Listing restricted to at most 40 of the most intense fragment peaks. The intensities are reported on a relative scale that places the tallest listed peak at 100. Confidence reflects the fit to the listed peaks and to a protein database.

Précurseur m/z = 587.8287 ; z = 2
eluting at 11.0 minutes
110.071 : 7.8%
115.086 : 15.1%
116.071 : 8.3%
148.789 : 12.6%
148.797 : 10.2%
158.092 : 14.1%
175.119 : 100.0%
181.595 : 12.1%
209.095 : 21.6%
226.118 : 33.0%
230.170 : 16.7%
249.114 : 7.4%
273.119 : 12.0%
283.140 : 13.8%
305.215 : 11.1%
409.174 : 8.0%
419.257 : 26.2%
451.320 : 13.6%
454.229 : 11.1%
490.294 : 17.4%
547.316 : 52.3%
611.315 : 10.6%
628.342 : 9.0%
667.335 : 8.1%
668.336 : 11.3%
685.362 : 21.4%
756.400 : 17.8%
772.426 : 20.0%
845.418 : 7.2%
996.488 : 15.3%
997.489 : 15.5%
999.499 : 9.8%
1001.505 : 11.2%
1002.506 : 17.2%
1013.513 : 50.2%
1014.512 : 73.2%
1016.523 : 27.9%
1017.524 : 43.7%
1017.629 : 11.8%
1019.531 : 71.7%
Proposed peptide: [TMTpro]-NAGPQIDR, 99%
Formula: C43[13C]7H84N14[15N]2O16
Matched intensity: 43%
Bond coverage: 5 of 7
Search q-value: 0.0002
Source protein: Glycogen debranching enzyme (Agl, F8VPN4)
Protein positions: 1221-1228
Taxon: Mus musculus
Neutral mass: 1173.643 Da
Order taken from the database: P4-Q5, I6-D7
Peak labels:
110.071 : 7.8% ?
115.086 : 15.1% ?
116.071 : 8.3% ?
148.789 : 12.6% ?
148.797 : 10.2% ?
158.092 : 14.1% y1-NH3
175.119 : 100.0% y1
181.595 : 12.1% ?
209.095 : 21.6% ?
226.118 : 33.0% int AGP
230.170 : 16.7% ?
249.114 : 7.4% ?
273.119 : 12.0% y2-NH3
283.140 : 13.8% int GPQ
305.215 : 11.1% whole tag
409.174 : 8.0% ?
419.257 : 26.2% b1
451.320 : 13.6% ?
454.229 : 11.1% int PQID
490.294 : 17.4% b2
547.316 : 52.3% b3
611.315 : 10.6% y5-NH3
628.342 : 9.0% y5
667.335 : 8.1% ?
668.336 : 11.3% y6-NH3
685.362 : 21.4% y6
756.400 : 17.8% y7
772.426 : 20.0% b5
845.418 : 7.2% ?
996.488 : 15.3% ?
997.489 : 15.5% ?
999.499 : 9.8% ?
1001.505 : 11.2% ?
1002.506 : 17.2% ?
1013.513 : 50.2% ?
1014.512 : 73.2% ?
1016.523 : 27.9% ?
1017.524 : 43.7% ?
1017.629 : 11.8% ?
1019.531 : 71.7% ?

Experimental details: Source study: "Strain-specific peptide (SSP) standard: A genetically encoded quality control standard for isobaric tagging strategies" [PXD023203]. This sample is of Mus musculus origin. The sample: material: liver; mixed channels: liver from 8 mouse strains (129S1/SvImJ, A/J, C57BL/6J, CAST/EiJ, NOD/ShiLtJ, NZO/HlLtJ, PWK/PhJ, WSB/EiJ). Enzymatic digestion was performed using trypsin. The instrument was Orbitrap Eclipse, and the fragmentation method was HCD.